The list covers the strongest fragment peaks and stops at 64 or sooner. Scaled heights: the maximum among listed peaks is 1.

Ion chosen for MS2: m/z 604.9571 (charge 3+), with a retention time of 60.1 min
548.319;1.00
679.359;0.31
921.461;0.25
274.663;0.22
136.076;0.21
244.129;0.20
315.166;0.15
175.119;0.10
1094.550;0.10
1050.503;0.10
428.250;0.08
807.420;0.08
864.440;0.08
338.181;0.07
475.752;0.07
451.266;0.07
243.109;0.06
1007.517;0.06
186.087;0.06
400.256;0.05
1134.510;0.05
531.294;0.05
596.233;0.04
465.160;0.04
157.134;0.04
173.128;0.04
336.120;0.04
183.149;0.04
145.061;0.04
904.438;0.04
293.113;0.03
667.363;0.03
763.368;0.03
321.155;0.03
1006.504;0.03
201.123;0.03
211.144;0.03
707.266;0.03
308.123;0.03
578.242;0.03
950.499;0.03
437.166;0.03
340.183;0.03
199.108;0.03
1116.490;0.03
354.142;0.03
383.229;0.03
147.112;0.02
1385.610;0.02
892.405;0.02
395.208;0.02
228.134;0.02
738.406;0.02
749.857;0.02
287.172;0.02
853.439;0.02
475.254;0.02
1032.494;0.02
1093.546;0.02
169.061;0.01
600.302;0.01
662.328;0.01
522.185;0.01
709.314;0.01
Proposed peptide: SGVALN[Deamidated]GYEGGQMPLYR, probability 95%
PTMs: deamidation on N6
Calculated mass: 1811.8512 Da
Mass error: -1.0 ppm
Measured neutral mass: 1811.849 Da
Order not shown by the fragments: S1-G2, N6-G7
Peak assignments: 136.08 Imm-Y | 145.06 b2 | 175.12 y1 | 183.15 int. PL-CO | 186.09 int. GQ | 211.14 int. PL | 228.13 int. GVA | 243.11 int. GGQ | 244.13 b3 | 274.66 y4++ | 287.17 a4 | 293.11 int. YE | 315.17 b4 | 321.16 y2-NH3 | 336.12 int. N[Deamidated]GY | 338.18 y2 | 340.18 y5++ | 400.26 a5 | 428.25 b5 | 451.27 y3 | 465.16 int. N[Deamidated]GYE | 531.29 y4-NH3 | 548.32 y4 | 600.30 b7 | 662.33 y5-NH3 | 679.36 y5 | 749.86 y13++ | 763.37 b8 | 807.42 y6 | 864.44 y7 | 892.41 b9 | 904.44 y8-NH3 | 921.46 y8 | 1032.49 y9-H2O | 1050.50 y9 | 1116.49 b12-H2O | 1134.51 b12 | 1385.61 y12

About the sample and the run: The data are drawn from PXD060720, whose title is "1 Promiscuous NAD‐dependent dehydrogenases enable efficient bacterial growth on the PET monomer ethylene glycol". The sample was obtained from Paracoccus denitrificans SD1. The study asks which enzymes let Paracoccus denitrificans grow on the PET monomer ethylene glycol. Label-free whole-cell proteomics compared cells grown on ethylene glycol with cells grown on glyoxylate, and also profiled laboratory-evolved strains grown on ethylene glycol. The digestion used trypsin. Note that the data were acquired on Orbitrap Exploris 480 with HCD fragmentation.